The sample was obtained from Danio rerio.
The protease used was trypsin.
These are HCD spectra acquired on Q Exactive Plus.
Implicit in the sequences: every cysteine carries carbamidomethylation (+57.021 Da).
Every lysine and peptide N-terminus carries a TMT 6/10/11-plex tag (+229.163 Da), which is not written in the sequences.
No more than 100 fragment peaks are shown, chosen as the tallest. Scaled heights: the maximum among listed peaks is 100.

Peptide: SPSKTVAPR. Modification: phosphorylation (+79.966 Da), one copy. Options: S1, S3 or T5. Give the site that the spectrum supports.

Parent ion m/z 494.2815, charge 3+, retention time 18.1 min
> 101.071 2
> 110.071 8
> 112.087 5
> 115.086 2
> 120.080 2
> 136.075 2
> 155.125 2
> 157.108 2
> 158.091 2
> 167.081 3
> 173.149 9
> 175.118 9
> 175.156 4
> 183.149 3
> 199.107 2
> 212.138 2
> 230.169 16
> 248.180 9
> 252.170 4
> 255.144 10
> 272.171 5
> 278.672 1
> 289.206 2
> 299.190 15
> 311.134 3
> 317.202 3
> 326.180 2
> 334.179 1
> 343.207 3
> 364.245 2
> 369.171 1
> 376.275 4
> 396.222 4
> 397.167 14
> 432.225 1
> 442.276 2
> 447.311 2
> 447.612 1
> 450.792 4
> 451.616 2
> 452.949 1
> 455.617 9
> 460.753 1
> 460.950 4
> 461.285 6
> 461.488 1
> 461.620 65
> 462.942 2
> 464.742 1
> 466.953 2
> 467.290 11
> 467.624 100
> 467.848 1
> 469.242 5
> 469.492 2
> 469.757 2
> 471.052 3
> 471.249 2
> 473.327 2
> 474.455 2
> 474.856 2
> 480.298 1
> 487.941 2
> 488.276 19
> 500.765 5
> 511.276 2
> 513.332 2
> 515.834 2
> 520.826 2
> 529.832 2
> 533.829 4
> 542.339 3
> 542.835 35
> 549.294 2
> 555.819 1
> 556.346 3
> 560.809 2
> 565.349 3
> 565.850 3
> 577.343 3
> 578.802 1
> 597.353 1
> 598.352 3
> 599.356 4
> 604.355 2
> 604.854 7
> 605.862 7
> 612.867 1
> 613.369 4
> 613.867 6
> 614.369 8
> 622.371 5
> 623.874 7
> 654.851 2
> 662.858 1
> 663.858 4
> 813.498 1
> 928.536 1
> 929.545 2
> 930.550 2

The site of modification is S1; the peptide is S[Phospho]PSKTVAPR. The observation of b_1+ at 397.167 and y_8++ at 542.835 is consistent with S1 and inconsistent with S3. The site that agrees with b_1+ at 397.167, y_6++ at 450.792 and y_8++ at 542.835 is S1 and not T5.

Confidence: 98%
What each peak is: precursor-H3PO4+++ = 461.620; y_8++ = 542.835; precursor-H2O+++ = 488.276; whole tag = 230.169; b_1+ = 397.167; y_2-NH3+ = 255.144; y_1+ = 175.118; immonium R-NH3 = 112.087; y_2+ = 272.171; y_6++ = 450.792; y_8-H2O++ = 533.829; b_7-H3PO4++ = 556.346; y_3+ = 343.207; b_6-H2O++ = 560.809; b_6-H3PO4++ = 520.826; b_5-H2O++ = 511.276; y_1-NH3+ = 158.091; y_4+ = 442.276; y_3-NH3+ = 326.180; y_1-H2O+ = 157.108; b_4++ = 469.757; a_1+ = 369.171; b_4-H2O++ = 460.753; int PSKTVA = 813.498